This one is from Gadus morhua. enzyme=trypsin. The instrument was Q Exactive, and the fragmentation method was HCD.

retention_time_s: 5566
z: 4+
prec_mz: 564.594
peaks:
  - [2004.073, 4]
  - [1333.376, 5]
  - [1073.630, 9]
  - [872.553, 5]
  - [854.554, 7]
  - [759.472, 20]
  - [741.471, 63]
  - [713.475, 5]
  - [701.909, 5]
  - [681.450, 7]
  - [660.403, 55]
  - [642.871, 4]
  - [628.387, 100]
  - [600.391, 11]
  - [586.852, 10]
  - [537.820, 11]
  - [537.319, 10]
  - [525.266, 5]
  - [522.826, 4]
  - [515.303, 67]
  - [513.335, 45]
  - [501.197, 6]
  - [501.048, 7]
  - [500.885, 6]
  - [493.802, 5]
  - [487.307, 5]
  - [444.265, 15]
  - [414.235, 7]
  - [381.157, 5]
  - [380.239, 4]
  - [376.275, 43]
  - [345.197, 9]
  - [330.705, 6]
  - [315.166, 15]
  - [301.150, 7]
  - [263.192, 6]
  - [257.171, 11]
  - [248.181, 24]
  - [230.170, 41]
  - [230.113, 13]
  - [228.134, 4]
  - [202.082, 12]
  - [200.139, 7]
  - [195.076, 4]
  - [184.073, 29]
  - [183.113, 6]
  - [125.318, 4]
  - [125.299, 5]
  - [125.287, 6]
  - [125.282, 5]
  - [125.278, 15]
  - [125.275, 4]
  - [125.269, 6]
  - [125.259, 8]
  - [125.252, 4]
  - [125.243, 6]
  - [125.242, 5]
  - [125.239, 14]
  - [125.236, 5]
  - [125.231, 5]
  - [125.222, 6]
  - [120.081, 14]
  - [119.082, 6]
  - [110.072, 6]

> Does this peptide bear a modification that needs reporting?
Yes. The peptide carries the following: a TMT 6/10/11-plex tag on the N-terminus and a TMT 6/10/11-plex tag on K16.

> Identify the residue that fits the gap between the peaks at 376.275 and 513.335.
For a gap of 137.060, the match is histidine (H), with residue mass 137.059.

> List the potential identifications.
[TMT6plex]-DVALLLTQVSNLVFHK[TMT6plex]
Certainty: high
Not ruled out: none in contention

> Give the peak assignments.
[(110.072, "Imm-H"), (120.081, "Imm-F"), (184.073, "internal SN-18"), (200.139, "internal QV-28"), (202.082, "internal SN"), (228.134, "internal QV"), (230.113, "internal TQ"), (230.170, "whole tag"), (257.171, "y2^2"), (301.150, "internal VSN"), (315.166, "internal QVS"), (330.705, "y3^2"), (345.197, "b1"), (376.275, "y1"), (380.239, "y4^2"), (414.235, "internal VSNL"), (444.265, "b2"), (487.307, "a3"), (493.802, "y6^2"), (513.335, "y2"), (515.303, "b3"), (537.319, "y7^2"), (537.820, "y7^2 isotope"), (586.852, "y8^2"), (600.391, "a4"), (628.387, "b4"), (660.403, "y3"), (713.475, "a5"), (741.471, "b5"), (759.472, "y4"), (854.554, "b6"), (872.553, "y5"), (1073.630, "y7")]

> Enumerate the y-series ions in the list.
y1, y2, y3, y4, y5, y6, y7 and y8.